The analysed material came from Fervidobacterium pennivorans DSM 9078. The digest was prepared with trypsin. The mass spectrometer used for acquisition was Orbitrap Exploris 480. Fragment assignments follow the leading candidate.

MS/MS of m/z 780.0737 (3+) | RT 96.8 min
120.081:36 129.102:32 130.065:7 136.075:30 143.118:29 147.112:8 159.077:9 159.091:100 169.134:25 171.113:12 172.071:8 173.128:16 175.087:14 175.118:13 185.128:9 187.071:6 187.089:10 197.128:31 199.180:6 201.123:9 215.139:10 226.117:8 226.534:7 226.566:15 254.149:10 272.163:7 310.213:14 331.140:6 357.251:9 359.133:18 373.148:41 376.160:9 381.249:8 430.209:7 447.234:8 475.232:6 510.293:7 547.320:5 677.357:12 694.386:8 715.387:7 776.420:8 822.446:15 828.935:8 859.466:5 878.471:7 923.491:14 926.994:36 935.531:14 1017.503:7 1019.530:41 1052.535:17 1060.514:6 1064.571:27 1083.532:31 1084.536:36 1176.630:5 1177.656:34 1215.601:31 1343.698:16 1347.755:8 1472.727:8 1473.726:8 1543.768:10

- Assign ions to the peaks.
  175.118  y1
677.357  y6
776.420  y7
923.491  y8
1052.535  y9
1215.601  y10
1343.698  y11
1472.727  y12
1543.768  y13
828.935  y14²⁺
878.471  y15²⁺
926.994  y16²⁺
187.071  b2
373.148  b3
159.077  a2
310.213  int(IPV)
381.249  int(PVIA)
510.293  int(PVIAE)
120.081  immonium F
136.075  immonium Y
159.091  immonium W
1473.726  y12+i

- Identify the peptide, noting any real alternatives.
  DAWIPVIAEKYEFVNSTTVR (prob. 0.99)

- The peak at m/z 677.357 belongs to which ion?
  The ion observed at m/z 677.357 is y6. It represents the last 6 residues (NSTTVR), charge 1+.

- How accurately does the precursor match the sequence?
  Against the calculated m/z of 780.0741, the error is -0.5 ppm.